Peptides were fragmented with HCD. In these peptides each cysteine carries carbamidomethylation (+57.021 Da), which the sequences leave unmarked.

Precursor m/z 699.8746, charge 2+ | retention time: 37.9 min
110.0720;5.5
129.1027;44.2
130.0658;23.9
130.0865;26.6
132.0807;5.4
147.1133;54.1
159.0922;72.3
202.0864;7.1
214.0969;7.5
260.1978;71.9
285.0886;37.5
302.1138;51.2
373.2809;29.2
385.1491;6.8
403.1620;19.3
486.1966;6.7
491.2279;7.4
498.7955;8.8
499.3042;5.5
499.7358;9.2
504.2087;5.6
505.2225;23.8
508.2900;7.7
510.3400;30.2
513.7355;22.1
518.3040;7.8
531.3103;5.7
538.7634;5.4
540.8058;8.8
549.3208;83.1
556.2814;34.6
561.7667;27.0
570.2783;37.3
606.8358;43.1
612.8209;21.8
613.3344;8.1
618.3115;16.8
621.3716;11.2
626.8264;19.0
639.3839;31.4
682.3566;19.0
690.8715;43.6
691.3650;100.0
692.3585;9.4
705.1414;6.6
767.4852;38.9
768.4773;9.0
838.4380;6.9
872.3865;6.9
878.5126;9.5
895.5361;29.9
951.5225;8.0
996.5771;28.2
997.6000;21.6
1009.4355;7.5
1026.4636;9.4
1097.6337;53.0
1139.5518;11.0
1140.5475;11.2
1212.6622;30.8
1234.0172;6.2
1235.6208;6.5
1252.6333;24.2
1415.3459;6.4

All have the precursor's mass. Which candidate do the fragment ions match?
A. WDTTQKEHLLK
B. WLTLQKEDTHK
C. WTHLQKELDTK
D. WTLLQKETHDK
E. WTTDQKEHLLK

Answer: A
b and y ions with a match: 22 for A, 5 for B, 5 for C, 5 for D and 16 for E.

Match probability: 99%
Explained peaks:
imm(H): 110.0720
y1-H2O: 129.1027
y1-NH3: 130.0865
y1: 147.1133
imm(W): 159.0922
y2: 260.1978
b2: 302.1138
y3: 373.2809
b3-H2O: 385.1491
b3: 403.1620
b4-H2O: 486.1966
y8++: 498.7955
b4: 504.2087
b8-NH3++: 505.2225
int. KEHL: 508.2900
y4: 510.3400
b8++: 513.7355
y9-NH3++: 540.8058
y9++: 549.3208
b9-NH3++: 561.7667
b9++: 570.2783
y10++: 606.8358
b10-NH3++: 618.3115
y5-H2O: 621.3716
b10++: 626.8264
y5: 639.3839
precursor-H2O++: 690.8715
precursor-NH3++: 691.3650
y6: 767.4852
b7-NH3: 872.3865
y7-NH3: 878.5126
y7: 895.5361
y8: 996.5771
b8-NH3: 1009.4355
b8: 1026.4636
y9: 1097.6337
b9: 1139.5518
b9 iso1: 1140.5475
y10: 1212.6622
b10: 1252.6333